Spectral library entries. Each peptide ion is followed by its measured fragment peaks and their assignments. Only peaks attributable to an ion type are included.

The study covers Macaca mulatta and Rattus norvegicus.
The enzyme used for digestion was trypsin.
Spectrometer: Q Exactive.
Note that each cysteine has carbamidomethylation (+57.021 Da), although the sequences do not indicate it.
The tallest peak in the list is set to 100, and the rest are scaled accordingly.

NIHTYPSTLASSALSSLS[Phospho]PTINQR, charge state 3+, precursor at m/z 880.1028
185.091/8 "internal-PS"
201.122/8 "internal-LS"
303.177/12 "y2"
365.193/8 "b3"
399.217/15 "y7-H3PO4++"
417.218/61 "y3"
455.756/10 "y8-H3PO4++"
466.238/13 "b4"
505.255/23 "b9-H2O++"
514.260/28 "b9++"
515.254/4 "internal-IHTY"
530.301/10 "y4"
540.773/10 "b10-H2O++"
549.778/32 "b10++"
584.291/12 "b11-H2O++"
593.290/4 "b11++"
611.291/20 "b5-H2O"
627.804/15 "b12-H2O++"
629.300/22 "b5"
631.345/10 "y5"
663.327/17 "b13-H2O++"
728.400/100 "y6"
797.422/36 "y7-H3PO4"
813.381/8 "b7"
877.391/11 "y7-H2O"
895.392/21 "y7"
896.412/24 "b8-H2O"
910.507/37 "y8-H3PO4"
914.432/24 "b8"
997.537/37 "y9-H3PO4"
999.525/7 "a9"
1005.498/7 "y19++"
1008.482/9 "y8"
1009.496/14 "b9-H2O"
1027.512/18 "b9"
1084.568/48 "y10-H3PO4"
1095.517/19 "y9"
1098.543/17 "b10"
1164.528/8 "y10-H2O"
1182.549/24 "y10"
1197.657/20 "y11-H3PO4"
1295.618/8 "y11"
1325.638/11 "b13-H2O"
1343.640/12 "b13"
1442.754/4 "y14-H3PO4"
1456.739/10 "b14"
Chance of being right: 99%

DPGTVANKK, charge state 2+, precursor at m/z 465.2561
70.066/100 "imm P"
72.081/48 "imm V"
84.081/41 "imm K-NH3"
129.102/55 "y1-H2O"
130.086/21 "y1-NH3"
147.112/29 "y1"
185.091/48 "a2"
195.075/6 "b2-H2O"
213.086/22 "b2"
252.097/6 "b3-H2O"
270.107/8 "b3"
353.142/5 "b4-H2O"
371.154/13 "b4"
398.736/30 "y8-H2O++"
407.742/62 "y8++"
460.287/23 "y4"
559.354/32 "y5"
660.400/17 "y6"
699.412/7 "y7-H2O"
717.421/34 "y7"
Chance of being right: 99%